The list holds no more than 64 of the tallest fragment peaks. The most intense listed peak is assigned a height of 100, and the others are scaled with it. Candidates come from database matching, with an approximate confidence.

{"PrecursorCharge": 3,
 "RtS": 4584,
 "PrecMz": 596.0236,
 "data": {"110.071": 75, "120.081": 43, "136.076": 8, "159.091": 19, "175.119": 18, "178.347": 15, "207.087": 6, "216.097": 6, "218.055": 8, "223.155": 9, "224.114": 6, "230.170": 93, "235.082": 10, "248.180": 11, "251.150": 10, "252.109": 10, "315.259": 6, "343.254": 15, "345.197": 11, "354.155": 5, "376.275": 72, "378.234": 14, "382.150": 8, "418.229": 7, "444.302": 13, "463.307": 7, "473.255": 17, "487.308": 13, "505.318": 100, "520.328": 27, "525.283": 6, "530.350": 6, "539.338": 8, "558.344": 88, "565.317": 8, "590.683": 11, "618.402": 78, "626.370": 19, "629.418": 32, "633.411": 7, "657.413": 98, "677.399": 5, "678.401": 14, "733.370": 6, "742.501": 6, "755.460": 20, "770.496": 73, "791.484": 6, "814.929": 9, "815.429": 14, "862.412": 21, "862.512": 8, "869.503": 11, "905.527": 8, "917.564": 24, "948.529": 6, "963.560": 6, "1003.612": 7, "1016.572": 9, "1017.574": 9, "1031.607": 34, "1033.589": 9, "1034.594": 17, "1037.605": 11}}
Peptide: [+229.1629]-LTNVLFNHLEK[+229.1629] (0.99)
Formula: C77[13C]8H138N18[15N]2O21
Error: -3.6 ppm
Intensity explained: 72%
Bond coverage: 10 of 10
From protein: RNA polymerase II-associated protein 3 (Rpap3, Q9D706)
Protein positions: 633-643
Protein's organism: Mus musculus
Observed mass: 1785.049 Da
Fragment matches:
| m/z | ion |
|---|---|
| 505.318 | y2 |
| 657.413 | b4 |
| 230.170 | tag ion |
| 558.344 | b3 |
| 618.402 | y3 |
| 110.071 | immonium H |
| 770.496 | b5 |
| 376.275 | y1 |
| 120.081 | immonium F |
| 1031.607 | b7 |
| 629.418 | a4 |
| 917.564 | b6 |
| 755.460 | y4 |
| 343.254 | b1 |
| 378.234 | y4++ |
| 487.308 | y2-H2O |
| 444.302 | b2 |
| 869.503 | y5 |
| 252.109 | int(NH) |
| 251.150 | int(HL) |
| 223.155 | int(HL-CO) |
| 1017.574 | y6 isotope |
| 1016.572 | y6 |
| 1003.612 | a7 |
| 530.350 | a3 |
| 315.259 | a1 |
| 742.501 | a5 |
| 216.097 | int(TN) |
| 224.114 | int(NH-CO) |
Likely also present: [+229.1629]-TSFLLNLR (2+, m/z 596.87): y1 175.119, b3 565.317, b4 678.401, b5 791.484, y7 862.512, b6 905.527

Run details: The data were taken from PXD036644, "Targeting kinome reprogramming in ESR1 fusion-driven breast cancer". Species listed for the study: Homo sapiens and Mus musculus. Recorded for this sample: material: patient-derived xenograft tumor; clinical group: ER-positive breast cancer; fraction: 04. Peptides were produced with trypsin as the protease. Precursors were fragmented using HCD; instrument: LTQ Orbitrap.